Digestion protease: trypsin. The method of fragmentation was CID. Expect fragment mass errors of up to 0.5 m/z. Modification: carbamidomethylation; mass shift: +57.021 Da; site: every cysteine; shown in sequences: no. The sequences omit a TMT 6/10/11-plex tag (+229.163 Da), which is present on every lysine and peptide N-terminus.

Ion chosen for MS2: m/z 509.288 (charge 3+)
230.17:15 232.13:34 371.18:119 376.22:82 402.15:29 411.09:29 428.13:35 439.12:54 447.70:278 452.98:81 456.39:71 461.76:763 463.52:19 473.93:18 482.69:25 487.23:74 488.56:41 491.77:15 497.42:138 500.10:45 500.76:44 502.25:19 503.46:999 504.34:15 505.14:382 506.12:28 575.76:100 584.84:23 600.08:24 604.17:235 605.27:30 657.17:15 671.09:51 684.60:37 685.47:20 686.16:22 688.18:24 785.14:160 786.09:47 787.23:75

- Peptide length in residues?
  10 amino acid residues.

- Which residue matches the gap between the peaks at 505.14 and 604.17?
  A gap of 99.03 fits valine (V), residue mass 99.07.

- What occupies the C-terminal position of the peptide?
  Lysine, i.e. K.

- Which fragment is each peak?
  371.18: y4²⁺
376.22: y1
428.13: y5²⁺
452.98: b7-H2O²⁺ or b7-NH3²⁺
461.76: b7²⁺
487.23: y2-H2O
503.46: precursor-H2O³⁺
505.14: y2
506.12: y2 iso1
575.76: b9²⁺ or y9-H2O²⁺
584.84: y9²⁺
600.08: b4
604.17: y3
605.27: y3 iso1
671.09: b5
785.14: b6
786.09: b6 iso1

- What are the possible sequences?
  - QNGAANHVEK, 0.99

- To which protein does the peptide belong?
  Sodium/potassium/calcium exchanger 2 (Slc24a2, Q8BUN9), residues 403 to 412.

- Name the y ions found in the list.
  y1, y2, y3, y4, y5 and y9.

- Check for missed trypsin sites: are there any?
  No missed sites.

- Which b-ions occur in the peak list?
  b4, b5, b6 and b7.